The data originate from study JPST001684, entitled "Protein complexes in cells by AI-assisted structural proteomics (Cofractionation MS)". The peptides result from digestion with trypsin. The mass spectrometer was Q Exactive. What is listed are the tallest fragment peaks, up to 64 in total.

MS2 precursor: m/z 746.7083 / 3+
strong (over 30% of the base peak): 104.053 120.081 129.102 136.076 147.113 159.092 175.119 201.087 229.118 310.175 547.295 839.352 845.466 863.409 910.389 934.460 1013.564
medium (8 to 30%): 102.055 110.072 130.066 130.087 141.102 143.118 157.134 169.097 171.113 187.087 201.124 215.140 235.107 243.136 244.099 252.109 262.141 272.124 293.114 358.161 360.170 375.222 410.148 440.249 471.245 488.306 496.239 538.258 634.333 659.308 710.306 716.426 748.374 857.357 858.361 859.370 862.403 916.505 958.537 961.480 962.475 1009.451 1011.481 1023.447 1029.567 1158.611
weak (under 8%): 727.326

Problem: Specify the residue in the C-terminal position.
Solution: Lysine (K).

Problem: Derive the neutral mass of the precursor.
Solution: Evaluating 3 × (m/z − 1.00728) gives 2237.103 Da.

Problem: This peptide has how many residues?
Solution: 21 residues.

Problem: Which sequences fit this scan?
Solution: SLAHDDAEAVAEAIDLELLDK (confidence 0.99)

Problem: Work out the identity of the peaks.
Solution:
Imm-E	102.055
Imm-H	110.072
y1-H2O	129.102
y1-NH3	130.087
y1	147.113
b2	201.124
y2	262.141
int. AEA	272.124
int. DLE	358.161
y3	375.222
int. IDLE	471.245
y4	488.306
b7	710.306
b8	839.352
y7	845.466
b9	910.389
y8	958.537
b10	1009.451
y9	1029.567
y10	1158.611

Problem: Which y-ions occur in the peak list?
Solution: y1, y2, y3, y4, y7, y8, y9 and y10.

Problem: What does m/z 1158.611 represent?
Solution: The m/z 1158.611 peak is y10, meaning the last 10 residues (EAIDLELLDK), charge 1+.

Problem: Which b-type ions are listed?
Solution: b2, b7, b8, b9 and b10.